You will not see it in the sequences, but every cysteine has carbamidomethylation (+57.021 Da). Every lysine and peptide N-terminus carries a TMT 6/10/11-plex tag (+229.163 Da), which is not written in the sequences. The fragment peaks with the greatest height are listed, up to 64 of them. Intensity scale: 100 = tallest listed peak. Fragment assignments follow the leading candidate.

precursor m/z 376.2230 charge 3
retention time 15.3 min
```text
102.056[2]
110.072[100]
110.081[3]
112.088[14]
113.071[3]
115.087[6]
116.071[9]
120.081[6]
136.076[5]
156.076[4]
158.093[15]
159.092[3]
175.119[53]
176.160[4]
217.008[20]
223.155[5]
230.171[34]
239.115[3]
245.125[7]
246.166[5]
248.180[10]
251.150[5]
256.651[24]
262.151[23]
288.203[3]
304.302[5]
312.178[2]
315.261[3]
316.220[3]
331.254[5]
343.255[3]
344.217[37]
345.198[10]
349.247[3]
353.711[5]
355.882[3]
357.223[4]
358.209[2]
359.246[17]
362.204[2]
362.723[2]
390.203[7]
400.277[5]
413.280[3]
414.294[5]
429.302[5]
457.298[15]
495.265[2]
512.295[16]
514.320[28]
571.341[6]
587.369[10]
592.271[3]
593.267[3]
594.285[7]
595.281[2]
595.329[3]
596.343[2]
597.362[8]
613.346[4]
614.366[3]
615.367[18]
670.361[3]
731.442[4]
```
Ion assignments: 175.119 -> y1 +R, 262.151 -> y2 +S, 512.295 -> y4 +HL, 256.651 -> y4^2+, 613.346 -> y5 +T, 670.361 -> y6 +G, 344.217 -> b1 +N, 457.298 -> b2 +L, 514.320 -> b3 +G, 615.367 -> b4 +T, 158.093 -> y1-NH3, 245.125 -> y2-NH3, 357.223 -> y3-H2O, 358.209 -> y3-NH3, 495.265 -> y4-NH3, 595.329 -> y5-H2O, 597.362 -> b4-H2O, 316.220 -> a1, 429.302 -> a2, 587.369 -> a4, 223.155 -> HL-CO internal, 239.115 -> TH internal, 251.150 -> HL internal, 110.072 -> immonium H, 112.088 -> immonium R-NH3, 230.171 -> whole tag
Suggested sequence: NLGTHLSR
P(correct): 99%
Modified residues: only the fixed ones
Calculated mass: 1125.6457 Da
Backbone bonds with an ion: 6 of 7
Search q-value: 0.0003
Precursor neutral mass: 1125.647 Da
Residues the ladder does not order: H5-L6

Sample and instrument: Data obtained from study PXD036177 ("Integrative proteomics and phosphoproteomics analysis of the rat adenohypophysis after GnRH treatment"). Origin (species): Rattus norvegicus. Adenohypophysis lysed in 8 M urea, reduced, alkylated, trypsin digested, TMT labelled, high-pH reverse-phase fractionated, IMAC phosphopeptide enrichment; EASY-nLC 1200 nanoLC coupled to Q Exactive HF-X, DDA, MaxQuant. Peptides were produced with trypsin as the protease. The peptide ions were fragmented by HCD.